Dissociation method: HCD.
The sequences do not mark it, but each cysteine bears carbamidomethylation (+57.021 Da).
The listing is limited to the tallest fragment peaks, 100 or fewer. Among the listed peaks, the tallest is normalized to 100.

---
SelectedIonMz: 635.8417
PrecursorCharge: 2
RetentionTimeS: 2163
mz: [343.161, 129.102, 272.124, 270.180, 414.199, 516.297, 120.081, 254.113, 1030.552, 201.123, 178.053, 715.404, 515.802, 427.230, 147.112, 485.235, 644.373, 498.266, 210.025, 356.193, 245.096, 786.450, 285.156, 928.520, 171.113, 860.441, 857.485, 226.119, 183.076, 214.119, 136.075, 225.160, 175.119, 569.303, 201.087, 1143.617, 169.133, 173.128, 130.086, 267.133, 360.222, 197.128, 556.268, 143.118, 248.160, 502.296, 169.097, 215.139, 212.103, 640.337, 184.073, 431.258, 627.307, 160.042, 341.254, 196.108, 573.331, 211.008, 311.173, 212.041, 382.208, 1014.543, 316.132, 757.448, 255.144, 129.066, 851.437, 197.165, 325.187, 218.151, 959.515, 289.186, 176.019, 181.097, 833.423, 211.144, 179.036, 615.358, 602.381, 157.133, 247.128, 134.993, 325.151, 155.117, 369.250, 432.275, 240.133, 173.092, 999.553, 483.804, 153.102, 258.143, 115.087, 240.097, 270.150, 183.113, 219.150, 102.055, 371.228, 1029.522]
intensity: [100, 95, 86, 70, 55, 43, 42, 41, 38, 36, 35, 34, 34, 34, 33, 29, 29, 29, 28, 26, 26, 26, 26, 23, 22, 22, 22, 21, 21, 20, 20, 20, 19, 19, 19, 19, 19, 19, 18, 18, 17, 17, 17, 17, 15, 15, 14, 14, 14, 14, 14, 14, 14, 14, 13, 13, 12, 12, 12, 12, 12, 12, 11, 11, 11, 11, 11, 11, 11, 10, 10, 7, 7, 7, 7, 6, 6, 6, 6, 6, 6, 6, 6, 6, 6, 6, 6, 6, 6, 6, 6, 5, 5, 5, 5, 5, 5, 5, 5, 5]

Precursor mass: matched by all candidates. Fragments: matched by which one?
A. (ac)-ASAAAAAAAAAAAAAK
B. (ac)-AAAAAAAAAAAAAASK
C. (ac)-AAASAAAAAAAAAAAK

Candidate A. The b and y ions that match come to 20 for A, 1 for B and 17 for C.

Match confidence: near certain
Assigned peaks: 147.112 [y1] | 218.151 [y2] | 289.186 [y3] | 360.222 [y4] | 431.258 [y5] | 502.296 [y6] | 573.331 [y7] | 644.373 [y8] | 715.404 [y9] | 786.450 [y10] | 857.485 [y11] | 928.520 [y12] | 999.553 [y13] | 201.087 [b2] | 272.124 [b3] | 343.161 [b4] | 414.199 [b5] | 485.235 [b6] | 556.268 [b7] | 627.307 [b8] | 129.102 [y1-H2O] | 130.086 [y1-NH3] | 201.123 [y2-NH3] | 183.076 [b2-H2O] | 254.113 [b3-H2O] | 325.151 [b4-H2O] | 173.092 [a2] | 214.119 [int(AAA)] | 285.156 [int(AAAA)]